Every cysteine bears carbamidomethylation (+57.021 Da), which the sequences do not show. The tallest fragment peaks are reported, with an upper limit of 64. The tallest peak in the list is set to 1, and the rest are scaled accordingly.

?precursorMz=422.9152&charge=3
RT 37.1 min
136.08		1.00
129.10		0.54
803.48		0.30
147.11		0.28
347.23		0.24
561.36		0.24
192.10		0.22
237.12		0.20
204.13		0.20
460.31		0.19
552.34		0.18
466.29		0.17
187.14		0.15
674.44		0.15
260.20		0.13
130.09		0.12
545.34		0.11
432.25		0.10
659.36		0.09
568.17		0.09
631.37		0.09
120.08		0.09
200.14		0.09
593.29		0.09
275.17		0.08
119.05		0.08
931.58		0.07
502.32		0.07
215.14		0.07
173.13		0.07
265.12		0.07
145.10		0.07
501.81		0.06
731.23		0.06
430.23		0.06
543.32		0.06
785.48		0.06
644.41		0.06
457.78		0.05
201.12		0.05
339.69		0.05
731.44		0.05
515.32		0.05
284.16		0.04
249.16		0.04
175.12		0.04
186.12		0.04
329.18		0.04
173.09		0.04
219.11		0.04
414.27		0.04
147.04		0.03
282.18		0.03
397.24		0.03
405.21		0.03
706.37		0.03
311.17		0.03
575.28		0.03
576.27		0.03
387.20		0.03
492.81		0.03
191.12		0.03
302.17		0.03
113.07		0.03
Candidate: YTAKEITLSLK [99%]
Mods: none
Elemental formula: C58H99N13O18
Calculated monoisotopic mass: 1265.7231 Da
Precursor mass error: +0.5 ppm
Bond coverage: 10 of 10
Source protein: Acetylcholine receptor subunit delta (CHRND, Q07001)
Organism: Homo sapiens
Precursor neutral mass: 1265.724 Da
Fragment ions:
m/z 129.10: y1-18
m/z 130.09: y1-17
m/z 136.08: imm. Y
m/z 145.10: int(TA-28)
m/z 147.11: y1
m/z 173.09: int(TA)
m/z 173.13: int(LS-28)
m/z 187.14: int(IT-28)
m/z 200.14: int(AK)
m/z 201.12: int(LS)
m/z 215.14: int(IT)
m/z 237.12: a2
m/z 260.20: y2
m/z 265.12: b2
m/z 284.16: int(TLS-18)
m/z 302.17: int(TLS)
m/z 311.17: int(AKE-18)
m/z 329.18: int(AKE)
m/z 347.23: y3
m/z 430.23: int(TAKE)
m/z 457.78: y8-17^2
m/z 460.31: y4
m/z 466.29: y8^2
m/z 492.81: y9-18^2
m/z 501.81: y9^2
m/z 502.32: y9^2+i
m/z 552.34: y10^2
m/z 561.36: y5
m/z 575.28: b5-18
m/z 576.27: b5-17
m/z 593.29: b5
m/z 674.44: y6
m/z 706.37: b6
m/z 785.48: y7-18
m/z 803.48: y7
m/z 931.58: y8

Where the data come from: Derived from Homo sapiens. For digestion, trypsin was used. These are HCD spectra.